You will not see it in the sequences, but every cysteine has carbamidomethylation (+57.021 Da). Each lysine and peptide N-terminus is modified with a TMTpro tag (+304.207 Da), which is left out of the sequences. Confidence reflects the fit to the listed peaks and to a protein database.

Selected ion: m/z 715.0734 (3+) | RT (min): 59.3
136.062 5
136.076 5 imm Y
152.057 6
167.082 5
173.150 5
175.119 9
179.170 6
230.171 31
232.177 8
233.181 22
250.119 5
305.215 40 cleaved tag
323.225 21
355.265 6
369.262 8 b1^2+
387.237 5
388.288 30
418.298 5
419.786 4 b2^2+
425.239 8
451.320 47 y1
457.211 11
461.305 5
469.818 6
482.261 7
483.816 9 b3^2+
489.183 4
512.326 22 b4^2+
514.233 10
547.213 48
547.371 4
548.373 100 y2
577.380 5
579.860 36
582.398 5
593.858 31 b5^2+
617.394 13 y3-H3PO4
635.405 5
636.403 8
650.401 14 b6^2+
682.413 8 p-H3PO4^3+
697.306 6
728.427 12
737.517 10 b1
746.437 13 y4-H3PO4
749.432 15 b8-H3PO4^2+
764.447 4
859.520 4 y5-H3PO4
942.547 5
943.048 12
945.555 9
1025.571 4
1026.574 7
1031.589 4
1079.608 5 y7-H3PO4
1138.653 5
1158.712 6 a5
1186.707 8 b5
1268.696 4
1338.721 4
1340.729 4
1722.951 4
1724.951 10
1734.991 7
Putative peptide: KTQGYLES(+79.97)PK (99%)
Modifications: phosphorylation on S8
Chemical formula: C75[13C]21H159N16[15N]6O29P
Calculated monoisotopic mass: 2142.1908 Da
Precursor mass error: +3.5 ppm
Matched intensity: 46%
Bond coverage: 8 of 9
Protein: Cyclic AMP-dependent transcription factor ATF-7 (Atf7, Q3TZR9)
Position in protein: 406-415
Measured neutral mass: 2142.198 Da
Residues whose order the peaks leave open: E7-S8

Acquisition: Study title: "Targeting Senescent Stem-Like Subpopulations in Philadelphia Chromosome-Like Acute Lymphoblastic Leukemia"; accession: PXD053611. Source organism: Mus musculus. Sample details: run type: fraction series; material: leukemia cells from xenograft; health: CRLF2-rearranged Ph-like B-cell acute lymphoblastic leukemia; treatment: ruxolitinib in vivo; extract: TiO2 phosphopeptide enrichment; mixed channels: ruxolitinib 0, 3, 7, 28, 56 days in two xenograft models; fraction: 20. Proteins were proteolysed with trypsin. Acquired on Q Exactive HF with HCD.